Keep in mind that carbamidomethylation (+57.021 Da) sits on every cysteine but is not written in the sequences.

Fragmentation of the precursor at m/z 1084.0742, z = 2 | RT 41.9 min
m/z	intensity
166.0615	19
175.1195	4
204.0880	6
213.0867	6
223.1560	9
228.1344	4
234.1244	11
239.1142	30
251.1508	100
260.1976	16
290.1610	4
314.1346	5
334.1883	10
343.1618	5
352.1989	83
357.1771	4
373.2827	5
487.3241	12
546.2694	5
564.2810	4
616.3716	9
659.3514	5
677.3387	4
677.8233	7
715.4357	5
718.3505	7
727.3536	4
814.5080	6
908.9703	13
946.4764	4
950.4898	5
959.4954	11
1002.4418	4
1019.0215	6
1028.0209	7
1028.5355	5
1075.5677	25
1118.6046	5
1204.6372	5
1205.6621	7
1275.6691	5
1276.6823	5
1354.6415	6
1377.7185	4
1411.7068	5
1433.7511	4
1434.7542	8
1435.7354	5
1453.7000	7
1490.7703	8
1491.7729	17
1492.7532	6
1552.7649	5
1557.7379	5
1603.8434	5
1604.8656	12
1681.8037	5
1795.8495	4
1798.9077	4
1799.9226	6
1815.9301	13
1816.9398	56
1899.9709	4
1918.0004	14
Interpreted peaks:
| m/z | ion |
|---|---|
| 260.1976 | y2 |
| 373.2827 | y3 |
| 487.3241 | y4 |
| 616.3716 | y5 |
| 715.4357 | y6 |
| 814.5080 | y7 |
| 1204.6372 | y11 |
| 1275.6691 | y12 |
| 1433.7511 | y14 |
| 1490.7703 | y15 |
| 1603.8434 | y16 |
| 1815.9301 | y18 |
| 251.1508 | b2 |
| 352.1989 | b3 |
| 564.2810 | b5 |
| 1798.9077 | y18-NH3 |
| 1899.9709 | y19-NH3 |
| 950.4898 | y19-NH3++ |
| 1019.0215 | y20-NH3++ |
| 334.1883 | b3-H2O |
| 546.2694 | b5-H2O |
| 659.3514 | b6-H2O |
| 223.1560 | a2 |
| 1075.5677 | parent-NH3++ |
| 213.0867 | int PD |
| 228.1344 | int NI |
| 239.1142 | int HT |
| 314.1346 | int TPD |
| 343.1618 | int VEN |
| 357.1771 | int ENI |
| 1276.6823 | y12 iso1 |
| 1799.9226 | y18-NH3 iso1 |
What it could be: {"IHTPDLGGTASSTDVVENILK": "secure, 99%"}
Mods: none
Calculated mass: 2166.1168 Da
Error: +7.8 ppm
Share of listed intensity explained: 60%
Cleavages seen: 13 of 20
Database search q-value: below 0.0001
Precursor neutral mass: 2166.134 Da

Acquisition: Digest: trypsin. Tandem mass spectra were obtained on Q Exactive HF.